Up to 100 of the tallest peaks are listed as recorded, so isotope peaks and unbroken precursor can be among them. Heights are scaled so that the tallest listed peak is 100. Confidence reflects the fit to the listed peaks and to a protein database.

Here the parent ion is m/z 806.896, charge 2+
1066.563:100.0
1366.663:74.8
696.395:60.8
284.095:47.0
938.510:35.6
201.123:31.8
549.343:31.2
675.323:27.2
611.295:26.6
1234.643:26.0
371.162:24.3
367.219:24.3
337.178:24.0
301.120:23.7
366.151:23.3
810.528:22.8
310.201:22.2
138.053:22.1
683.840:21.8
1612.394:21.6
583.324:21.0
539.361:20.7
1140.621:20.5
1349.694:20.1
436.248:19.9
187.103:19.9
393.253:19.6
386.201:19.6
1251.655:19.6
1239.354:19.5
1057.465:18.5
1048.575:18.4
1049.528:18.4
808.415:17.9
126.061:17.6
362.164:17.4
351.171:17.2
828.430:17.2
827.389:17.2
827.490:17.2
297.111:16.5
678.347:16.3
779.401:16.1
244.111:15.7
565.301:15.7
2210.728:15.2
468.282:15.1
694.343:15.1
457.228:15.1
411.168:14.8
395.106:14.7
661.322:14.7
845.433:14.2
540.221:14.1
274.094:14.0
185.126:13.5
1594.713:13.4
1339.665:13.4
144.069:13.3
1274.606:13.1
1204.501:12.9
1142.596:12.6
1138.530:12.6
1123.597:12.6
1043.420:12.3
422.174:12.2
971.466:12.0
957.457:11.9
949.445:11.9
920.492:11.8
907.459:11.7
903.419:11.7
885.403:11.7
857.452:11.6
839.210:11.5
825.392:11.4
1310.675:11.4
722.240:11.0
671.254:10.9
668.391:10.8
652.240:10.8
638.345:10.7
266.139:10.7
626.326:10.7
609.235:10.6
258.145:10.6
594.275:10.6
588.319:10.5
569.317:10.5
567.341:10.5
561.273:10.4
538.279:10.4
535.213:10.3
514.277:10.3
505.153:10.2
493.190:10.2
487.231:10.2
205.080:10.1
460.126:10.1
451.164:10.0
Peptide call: LPVGTVENQQGQDID
Match confidence: 0.98
Mods: none
Formula: C67H109N19O27
Bond coverage: 9 of 14
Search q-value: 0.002
Protein match: 45 kDa calcium-binding protein (SDF4, Q9BRK5)
Protein positions: 261-275
Observed mass: 1611.777 Da
Fragment matches: 362.164 [y3], 675.323 [y6], 310.201 [b3], 468.282 [b5], 567.341 [b6], 696.395 [b7], 938.510 [b9], 1066.563 [b10], 1123.597 [b11], 1251.655 [b12], 1366.663 [b13], 549.343 [b6-H2O], 920.492 [b9-H2O], 1048.575 [b10-H2O], 1049.528 [b10-NH3], 1234.643 [b12-NH3], 1349.694 [b13-NH3], 539.361 [a6], 258.145 [VGT internal], 301.120 [GQD internal]

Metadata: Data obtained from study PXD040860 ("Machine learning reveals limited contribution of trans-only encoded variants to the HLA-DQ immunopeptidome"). The sample comes from Homo sapiens. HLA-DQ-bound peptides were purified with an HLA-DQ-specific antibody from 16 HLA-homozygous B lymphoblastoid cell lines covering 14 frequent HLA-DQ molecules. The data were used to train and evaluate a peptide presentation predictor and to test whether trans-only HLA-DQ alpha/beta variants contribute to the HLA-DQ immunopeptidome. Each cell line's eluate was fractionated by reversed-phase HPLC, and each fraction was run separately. Keep in mind that nobody digested this sample with a protease before measuring it. Spectra were acquired on TripleTOF 5600.